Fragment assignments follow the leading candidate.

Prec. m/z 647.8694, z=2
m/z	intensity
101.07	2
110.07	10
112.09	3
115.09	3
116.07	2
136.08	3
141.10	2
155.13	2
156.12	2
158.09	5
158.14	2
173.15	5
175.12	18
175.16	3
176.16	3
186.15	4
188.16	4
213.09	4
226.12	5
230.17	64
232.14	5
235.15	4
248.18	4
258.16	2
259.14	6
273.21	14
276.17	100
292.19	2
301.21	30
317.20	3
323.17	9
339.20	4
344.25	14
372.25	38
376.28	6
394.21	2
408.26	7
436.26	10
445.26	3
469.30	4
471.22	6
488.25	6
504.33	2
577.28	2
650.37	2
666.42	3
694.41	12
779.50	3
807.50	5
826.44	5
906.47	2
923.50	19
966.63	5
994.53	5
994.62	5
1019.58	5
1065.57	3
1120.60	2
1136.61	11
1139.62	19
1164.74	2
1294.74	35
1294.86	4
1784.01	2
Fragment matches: 175.12 [y1] | 276.17 [y2] | 488.25 [y4] | 826.44 [y7] | 923.50 [y8] | 994.53 [y9] | 301.21 [b1] | 372.25 [b2] | 469.30 [b3] | 694.41 [b5] | 807.50 [b6] | 1019.58 [b8] | 158.09 [y1-NH3] | 258.16 [y2-H2O] | 259.14 [y2-NH3] | 471.22 [y4-NH3] | 906.47 [y8-NH3] | 273.21 [a1] | 344.25 [a2] | 666.42 [a5] | 779.50 [a6] | 1294.74 [prec] | 213.09 [internal-PD] | 226.12 [internal-PQ] | 323.17 [internal-PPQ] | 339.20 [internal-PQI] | 394.21 [internal-APPQ] | 436.26 [internal-PPQI] | 101.07 [Imm-Q] | 112.09 [Imm-R-NH3] | 230.17 [tag ion]
Hits:
- [TMT6plex]-AAPPQIPDTR - 99%
Chemical formula: C54[13C]4H96N15[15N]O17
Monoisotopic mass: 1293.7244 Da
Explained intensity: 76%
Cleavages seen: 7 of 9
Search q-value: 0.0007
Neutral mass: 1293.724 Da
Residues whose order the peaks leave open: P4-Q5, P7-D8

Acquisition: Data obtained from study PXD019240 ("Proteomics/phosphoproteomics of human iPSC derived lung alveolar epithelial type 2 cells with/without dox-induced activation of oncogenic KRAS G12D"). The biological source of the sample is Homo sapiens. The sample: strain: iPSC line with NKX2-1 GFP and SFTPC tdTomato reporters; material: iPSC-derived alveolar epithelial type 2 cells; genotype: doxycycline-inducible KRAS G12D in AAVS1; extract: whole proteome; tmt mix: doxycycline vs vehicle. Enzymatic digestion was performed using trypsin. MS used: Q Exactive HF-X. Fragments with a clear isotope pattern were recalculated as singly charged ions.